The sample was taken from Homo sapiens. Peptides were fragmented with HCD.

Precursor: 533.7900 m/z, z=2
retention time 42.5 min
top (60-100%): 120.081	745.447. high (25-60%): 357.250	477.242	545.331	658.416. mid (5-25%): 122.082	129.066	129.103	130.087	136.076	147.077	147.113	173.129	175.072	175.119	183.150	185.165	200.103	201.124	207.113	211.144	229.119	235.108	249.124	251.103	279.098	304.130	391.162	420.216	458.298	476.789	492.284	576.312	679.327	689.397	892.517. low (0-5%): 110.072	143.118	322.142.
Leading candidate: SSFSLSTPLK (highly likely)
Molecular formula: C48H79N11O16 | Error: -4.9 ppm | Bond coverage: 7 of 9 | Protein match: Protein FAM167A (FAM167A, Q96KS9) | Protein's organism: Homo sapiens
Matched peaks: 120.081 imm. F; 745.447 y7; 357.250 y3; 658.416 y6; 545.331 y5; 892.517 y8; 147.077 a2; 207.113 internal SF-28; 304.130 b3-18; 175.072 b2; 201.124 internal SL; 147.113 y1; 129.103 y1-18; 235.108 internal SF; 458.298 y4; 173.129 internal SL-28; 211.144 internal PL; 391.162 b4-18; 183.150 internal PL-28; 130.087 y1-17; 322.142 b3